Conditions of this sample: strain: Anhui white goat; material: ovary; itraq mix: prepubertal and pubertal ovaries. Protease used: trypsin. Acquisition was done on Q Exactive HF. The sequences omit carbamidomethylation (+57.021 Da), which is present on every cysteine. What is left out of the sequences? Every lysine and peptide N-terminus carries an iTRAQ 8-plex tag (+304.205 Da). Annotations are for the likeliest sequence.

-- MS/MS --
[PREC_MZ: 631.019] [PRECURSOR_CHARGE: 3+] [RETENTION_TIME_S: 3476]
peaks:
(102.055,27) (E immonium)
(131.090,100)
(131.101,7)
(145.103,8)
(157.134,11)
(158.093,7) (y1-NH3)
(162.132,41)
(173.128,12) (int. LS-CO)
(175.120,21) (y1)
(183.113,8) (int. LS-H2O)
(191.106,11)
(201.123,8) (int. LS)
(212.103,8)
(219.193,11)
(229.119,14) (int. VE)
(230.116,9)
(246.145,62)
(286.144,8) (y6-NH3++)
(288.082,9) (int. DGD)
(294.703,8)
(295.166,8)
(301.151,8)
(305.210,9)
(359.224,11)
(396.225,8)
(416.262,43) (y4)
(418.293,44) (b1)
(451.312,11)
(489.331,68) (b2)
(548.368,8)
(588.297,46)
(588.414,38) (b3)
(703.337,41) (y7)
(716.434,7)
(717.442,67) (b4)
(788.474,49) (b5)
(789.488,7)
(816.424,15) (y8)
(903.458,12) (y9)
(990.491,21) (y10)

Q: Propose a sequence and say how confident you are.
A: LAVEALSSLDGDLAGR
P(correct): 0.99

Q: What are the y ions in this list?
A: y1, y4, y7, y8, y9 and y10.

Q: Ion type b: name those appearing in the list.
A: b1, b2, b3, b4 and b5.